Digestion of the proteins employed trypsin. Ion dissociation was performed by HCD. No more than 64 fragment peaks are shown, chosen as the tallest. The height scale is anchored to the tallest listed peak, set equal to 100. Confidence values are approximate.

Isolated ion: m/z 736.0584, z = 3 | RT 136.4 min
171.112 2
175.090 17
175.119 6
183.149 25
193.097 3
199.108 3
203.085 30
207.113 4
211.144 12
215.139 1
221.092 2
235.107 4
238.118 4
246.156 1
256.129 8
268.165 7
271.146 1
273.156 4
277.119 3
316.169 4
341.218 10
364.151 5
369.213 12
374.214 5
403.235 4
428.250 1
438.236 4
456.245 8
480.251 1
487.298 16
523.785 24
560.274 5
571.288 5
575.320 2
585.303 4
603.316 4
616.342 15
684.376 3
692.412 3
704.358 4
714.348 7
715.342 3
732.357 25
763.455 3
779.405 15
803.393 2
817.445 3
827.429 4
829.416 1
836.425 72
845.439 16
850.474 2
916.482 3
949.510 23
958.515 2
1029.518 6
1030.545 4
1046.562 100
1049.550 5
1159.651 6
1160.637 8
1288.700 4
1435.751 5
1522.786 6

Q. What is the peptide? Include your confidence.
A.
- AMIPTGLSFEIPLGYEIQAR [high]

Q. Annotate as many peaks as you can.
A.
ion	m/z
GL internal	171.112
a2	175.090
y1	175.119
IP-28 internal	183.149
GY-28 internal	193.097
PT internal	199.108
b2	203.085
SF-28 internal	207.113
IP internal	211.144
GY internal	221.092
SF internal	235.107
PTG-18 internal	238.118
y2	246.156
PTG internal	256.129
PLG internal	268.165
FE internal	277.119
b3	316.169
SFE internal	364.151
IPTG internal	369.213
y3	374.214
PTGLS internal	456.245
y4	487.298
y9^2	523.785
PLGYE internal	560.274
b6	571.288
PTGLSF internal	603.316
y5	616.342
b7	684.376
y6	779.405
y7	836.425
y8	949.510
y9	1046.562
y10	1159.651
y11	1288.700
y12	1435.751
y13	1522.786